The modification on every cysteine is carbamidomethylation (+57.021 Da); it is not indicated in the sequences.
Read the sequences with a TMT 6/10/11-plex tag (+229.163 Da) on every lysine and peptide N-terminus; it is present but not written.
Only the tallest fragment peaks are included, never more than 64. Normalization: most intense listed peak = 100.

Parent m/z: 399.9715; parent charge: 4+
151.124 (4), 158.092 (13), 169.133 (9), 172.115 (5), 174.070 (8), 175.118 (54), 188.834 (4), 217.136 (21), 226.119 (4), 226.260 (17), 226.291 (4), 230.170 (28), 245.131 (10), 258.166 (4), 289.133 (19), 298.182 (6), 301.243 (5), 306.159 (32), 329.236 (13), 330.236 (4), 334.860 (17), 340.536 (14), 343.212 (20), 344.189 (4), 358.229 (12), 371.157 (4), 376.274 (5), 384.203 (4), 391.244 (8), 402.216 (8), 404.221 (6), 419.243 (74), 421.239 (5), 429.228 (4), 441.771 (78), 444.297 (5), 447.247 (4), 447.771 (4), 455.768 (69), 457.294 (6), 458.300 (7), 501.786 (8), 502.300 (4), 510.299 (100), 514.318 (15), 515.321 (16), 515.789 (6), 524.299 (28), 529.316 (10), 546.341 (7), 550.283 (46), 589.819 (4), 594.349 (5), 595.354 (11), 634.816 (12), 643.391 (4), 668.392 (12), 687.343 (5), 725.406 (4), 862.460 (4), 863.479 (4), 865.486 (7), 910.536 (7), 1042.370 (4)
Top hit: VAERPQHMLMR
Certainty: 0.99
Other possibilities: none
Modifications: only the fixed ones | Precursor error: -1.4 ppm | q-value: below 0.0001
Fragment matches:
- y1-NH3, 158.092
- y1, 175.118
- int. ML-CO, 217.136
- int. PQ, 226.119
- intact tag, 230.170
- int. ML, 245.131
- y2-NH3, 289.133
- a1, 301.243
- y2, 306.159
- b1, 329.236
- b4++, 343.212
- y3-NH3, 402.216
- y3, 419.243
- b6++, 455.768
- b7-NH3++, 515.789
- b7++, 524.299
- b3, 529.316
- y4, 550.283
- b8++, 589.819
- y10++, 634.816
- b4-NH3, 668.392
- y5, 687.343
- b6, 910.536

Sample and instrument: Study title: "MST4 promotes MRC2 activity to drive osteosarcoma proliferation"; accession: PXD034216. Sample: Homo sapiens. Experimental condition: strain: SaOS-2; material: osteosarcoma cells; tmt mix: MST4 overexpression and empty vector control, three replicates each. The enzyme used for digestion was trypsin. For these measurements the instrument was Orbitrap Fusion and fragmentation was done by HCD.